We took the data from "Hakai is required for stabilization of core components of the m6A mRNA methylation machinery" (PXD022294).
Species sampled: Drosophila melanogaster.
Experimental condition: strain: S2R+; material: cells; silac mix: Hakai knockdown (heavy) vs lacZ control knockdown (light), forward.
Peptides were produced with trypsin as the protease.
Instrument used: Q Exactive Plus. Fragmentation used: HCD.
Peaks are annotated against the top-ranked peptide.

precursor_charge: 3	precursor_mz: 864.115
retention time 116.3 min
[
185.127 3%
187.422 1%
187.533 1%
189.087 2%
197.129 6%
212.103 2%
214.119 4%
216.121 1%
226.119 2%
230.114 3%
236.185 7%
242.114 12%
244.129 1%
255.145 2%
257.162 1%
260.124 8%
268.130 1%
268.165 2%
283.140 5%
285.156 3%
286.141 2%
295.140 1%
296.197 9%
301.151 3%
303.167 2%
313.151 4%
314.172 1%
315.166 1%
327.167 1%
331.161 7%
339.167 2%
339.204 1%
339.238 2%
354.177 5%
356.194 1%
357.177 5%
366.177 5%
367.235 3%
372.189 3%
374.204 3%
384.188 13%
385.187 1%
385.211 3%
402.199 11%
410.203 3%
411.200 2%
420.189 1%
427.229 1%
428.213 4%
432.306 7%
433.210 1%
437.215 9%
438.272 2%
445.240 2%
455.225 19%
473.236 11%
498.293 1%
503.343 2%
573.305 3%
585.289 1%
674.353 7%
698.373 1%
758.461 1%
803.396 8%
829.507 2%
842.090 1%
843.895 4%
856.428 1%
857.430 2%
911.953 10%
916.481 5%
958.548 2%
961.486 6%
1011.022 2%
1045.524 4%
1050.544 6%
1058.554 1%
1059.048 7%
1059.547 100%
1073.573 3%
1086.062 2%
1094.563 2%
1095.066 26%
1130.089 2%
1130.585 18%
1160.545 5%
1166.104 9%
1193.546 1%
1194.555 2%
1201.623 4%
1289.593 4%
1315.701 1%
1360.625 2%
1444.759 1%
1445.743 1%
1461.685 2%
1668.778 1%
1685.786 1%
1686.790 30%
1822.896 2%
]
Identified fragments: y1 (185.13); y5 (573.31); y6 (674.35); y7 (803.40); y8 (916.48); y9 (1045.52); y10 (1160.55); y11 (1289.59); y12 (1360.63); y13 (1461.69); y15 (1686.79); y15(2+) (843.90); y16 (1822.90); y16(2+) (911.95); y17(2+) (961.49); y18(2+) (1011.02); y19(2+) (1059.55); y20(2+) (1095.07); y21(2+) (1130.59); y22(2+) (1166.10); y23(2+) (1201.62); b2 (189.09); b3 (260.12); b4 (331.16); b5 (402.20); b6 (473.24); b21(2+) (1059.05); b22(2+) (1094.56); y3-H2O (385.19); y15-H2O (1668.78); b3-H2O (242.11); b4-H2O (313.15); b5-H2O (384.19); b6-H2O (455.23); a4 (303.17); a5 (374.20); a6 (445.24); PV internal (197.13); QT-H2O internal (212.10); AAA internal (214.12); PQ internal (226.12); QT internal (230.11); VK[Label:13C(6)15N(2)] internal (236.19); APV internal (268.17); QTA-H2O internal (283.14); AAAA internal (285.16); PVV internal (296.20); QTA internal (301.15); PQT internal (327.17); AAPV internal (339.20); APVV internal (367.24); PVVK[Label:13C(6)15N(2)] internal (432.31)
Sequence: TSAAAAPVVK[Label:13C(6)15N(2)]PQTAEDELETVASMR[Label:13C(6)15N(4)] (confident)
Modifications: a heavy SILAC label on K10 and a heavy SILAC label on R25; Formula: C96[13C]12H182N24[15N]6O40S; Share of listed intensity explained: 80%; Cleavages seen: 21 of 24; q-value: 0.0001; Source protein: ADP-ribosylation factor GTPase activating protein 3, isoform H (ArfGAP3, A8JNX0); Position in protein: 257-281; Organism: Drosophila melanogaster; Measured neutral mass: 2589.323 Da; Residues whose order the peaks leave open: T1-S2, P11-Q12, S23-M24